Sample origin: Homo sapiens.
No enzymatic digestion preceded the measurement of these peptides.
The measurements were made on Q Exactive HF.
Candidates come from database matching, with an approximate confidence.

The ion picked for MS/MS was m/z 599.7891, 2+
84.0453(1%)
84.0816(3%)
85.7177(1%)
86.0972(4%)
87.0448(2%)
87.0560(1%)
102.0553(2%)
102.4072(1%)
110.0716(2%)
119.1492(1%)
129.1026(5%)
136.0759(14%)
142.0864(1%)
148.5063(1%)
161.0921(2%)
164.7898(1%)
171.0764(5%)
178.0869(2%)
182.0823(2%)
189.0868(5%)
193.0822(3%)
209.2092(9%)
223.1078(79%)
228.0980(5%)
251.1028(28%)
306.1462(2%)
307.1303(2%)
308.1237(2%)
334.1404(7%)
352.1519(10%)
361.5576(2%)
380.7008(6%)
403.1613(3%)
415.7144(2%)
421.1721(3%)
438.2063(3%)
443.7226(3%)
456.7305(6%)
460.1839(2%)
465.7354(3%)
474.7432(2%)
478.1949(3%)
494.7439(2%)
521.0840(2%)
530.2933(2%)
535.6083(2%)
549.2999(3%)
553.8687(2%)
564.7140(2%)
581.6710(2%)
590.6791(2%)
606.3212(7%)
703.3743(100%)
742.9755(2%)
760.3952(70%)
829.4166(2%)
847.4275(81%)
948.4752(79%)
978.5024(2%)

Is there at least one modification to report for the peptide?
No modification to report.

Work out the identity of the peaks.
193.0822 → y2
549.2999 → y5
606.3212 → y6
703.3743 → y7
760.3952 → y8
380.7008 → y8(2+)
847.4275 → y9
948.4752 → y10
474.7432 → y10(2+)
251.1028 → b2
352.1519 → b3
829.4166 → y9-H2O
465.7354 → y10-H2O(2+)
334.1404 → b3-H2O
421.1721 → b4-H2O
478.1949 → b5-H2O
438.2063 → b9-H2O(2+)
494.7439 → b10-H2O(2+)
223.1078 → a2
161.0921 → int. TS-CO
171.0764 → int. TS-H2O
189.0868 → int. TS
86.0972 → imm. L/I
136.0759 → imm. Y

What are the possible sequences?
{"SYTSGPGSRISS": "very strong"}

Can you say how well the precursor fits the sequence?
With a calculated m/z of 599.7886, the error comes to +0.9 ppm.

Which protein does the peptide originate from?
Keratin, type II cytoskeletal 8 (KRT8, P05787), residues 24 to 35.